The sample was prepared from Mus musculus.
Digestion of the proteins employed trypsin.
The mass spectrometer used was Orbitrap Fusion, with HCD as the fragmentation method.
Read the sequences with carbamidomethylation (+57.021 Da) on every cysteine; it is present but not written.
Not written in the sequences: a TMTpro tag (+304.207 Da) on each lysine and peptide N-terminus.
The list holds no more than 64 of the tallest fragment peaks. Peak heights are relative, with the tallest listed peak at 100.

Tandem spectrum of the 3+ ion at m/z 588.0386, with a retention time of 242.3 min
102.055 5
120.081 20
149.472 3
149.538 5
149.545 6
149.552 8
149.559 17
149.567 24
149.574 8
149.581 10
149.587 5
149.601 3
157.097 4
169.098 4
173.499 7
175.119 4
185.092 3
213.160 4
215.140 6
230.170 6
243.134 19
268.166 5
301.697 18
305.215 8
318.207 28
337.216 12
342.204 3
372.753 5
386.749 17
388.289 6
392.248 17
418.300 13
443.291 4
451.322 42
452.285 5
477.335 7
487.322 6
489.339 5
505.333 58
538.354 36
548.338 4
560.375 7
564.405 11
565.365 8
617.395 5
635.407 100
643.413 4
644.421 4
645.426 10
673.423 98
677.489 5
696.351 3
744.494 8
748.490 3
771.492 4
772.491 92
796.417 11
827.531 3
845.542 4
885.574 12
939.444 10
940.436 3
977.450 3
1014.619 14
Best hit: SIPAVLEIPSK (0.99)
Mods: only the fixed ones
Elemental formula: C69[13C]14H142N14[15N]4O22
Calculated mass: 1761.0897 Da
Precursor mass error: +2.4 ppm
Share of listed intensity explained: 67%
Bonds covered: 9 of 10
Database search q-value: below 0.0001
Protein match: V-type proton ATPase subunit F (Atp6v1f, Q9D1K2)
Location: 84-94
Species: Mus musculus
Matched peaks: E immonium at 102.055, int. PS-28 at 157.097, int. PA at 169.098, int. PS at 185.092, int. VL at 213.160, int. LE-28 at 215.140, int. LE at 243.134, int. PAV at 268.166, cleaved tag at 305.215, y3^2 at 318.207, int. VLE at 342.204, b1 at 392.248, y1 at 451.322, a2 at 477.335, b2-18 at 487.322, b2 at 505.333, y2 at 538.354, y3-18 at 617.395, y3 at 635.407, a4 at 645.426, b4 at 673.423, a5 at 744.494, y4 at 748.490, b5 at 772.491, b6 at 885.574, b7 at 1014.619